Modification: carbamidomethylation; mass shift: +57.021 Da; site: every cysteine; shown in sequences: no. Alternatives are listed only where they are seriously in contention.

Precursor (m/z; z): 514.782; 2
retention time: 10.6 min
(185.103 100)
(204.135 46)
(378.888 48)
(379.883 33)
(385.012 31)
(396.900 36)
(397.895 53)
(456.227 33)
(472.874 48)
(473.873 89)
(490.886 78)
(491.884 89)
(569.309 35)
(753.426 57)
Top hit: M(ox)KAIIHDGK
Assignment confidence: confident
PTMs: oxidation on M1
Chemical formula: C44H77N13O13S
Theoretical neutral mass: 1027.5485 Da
Cleavages seen: 4 of 8
Protein's organism: Bacillus atrophaeus
Fragment annotation:
m/z 753.426: y(7)
m/z 204.135: y(2)
m/z 569.309: y(5)
m/z 456.227: y(4)

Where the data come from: Derived from Bacillus atrophaeus ATCC 9372. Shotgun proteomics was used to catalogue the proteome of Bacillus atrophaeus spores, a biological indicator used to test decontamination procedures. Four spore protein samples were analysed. Proteins were digested with trypsin. Spectra were acquired on Q Exactive HF.